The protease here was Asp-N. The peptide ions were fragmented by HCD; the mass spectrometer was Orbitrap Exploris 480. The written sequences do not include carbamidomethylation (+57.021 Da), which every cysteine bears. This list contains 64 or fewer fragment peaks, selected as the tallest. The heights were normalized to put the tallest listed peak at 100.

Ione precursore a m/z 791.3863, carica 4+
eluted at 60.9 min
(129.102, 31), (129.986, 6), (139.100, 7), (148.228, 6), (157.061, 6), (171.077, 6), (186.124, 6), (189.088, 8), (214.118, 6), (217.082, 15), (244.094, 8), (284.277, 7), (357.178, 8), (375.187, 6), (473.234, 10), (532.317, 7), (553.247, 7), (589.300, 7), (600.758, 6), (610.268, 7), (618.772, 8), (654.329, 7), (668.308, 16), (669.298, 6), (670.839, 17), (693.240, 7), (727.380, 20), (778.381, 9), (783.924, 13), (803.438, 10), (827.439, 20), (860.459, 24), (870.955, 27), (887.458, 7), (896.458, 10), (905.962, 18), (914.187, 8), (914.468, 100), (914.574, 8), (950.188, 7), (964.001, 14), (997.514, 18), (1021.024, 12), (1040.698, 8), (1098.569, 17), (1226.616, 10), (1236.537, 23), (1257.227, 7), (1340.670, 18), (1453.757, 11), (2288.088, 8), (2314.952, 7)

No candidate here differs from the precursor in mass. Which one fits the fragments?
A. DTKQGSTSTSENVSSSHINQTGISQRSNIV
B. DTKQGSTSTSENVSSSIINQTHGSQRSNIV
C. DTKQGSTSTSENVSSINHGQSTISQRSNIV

DTKQGSTSTSENVSSSIINQTHGSQRSNIV, labeled B.

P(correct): 0.99
Interpreted peaks: 186.124 [int(NV-CO)]; 189.088 [a2]; 214.118 [int(NV)]; 217.082 [b2]; 244.094 [int(EN)]; 375.187 [int(SSSI)]; 473.234 [b4]; 618.772 [b12++]; 668.308 [b13++]; 670.839 [y12++]; 727.380 [y13++]; 783.924 [y14++]; 803.438 [y7]; 827.439 [y15++]; 860.459 [y8]; 870.955 [y16++]; 905.962 [y17-NH3++]; 914.468 [y17++]; 964.001 [y18++]; 997.514 [y9]; 1021.024 [y19++]; 1098.569 [y10]; 1226.616 [y11]; 1236.537 [b12]; 1340.670 [y12]; 1453.757 [y13]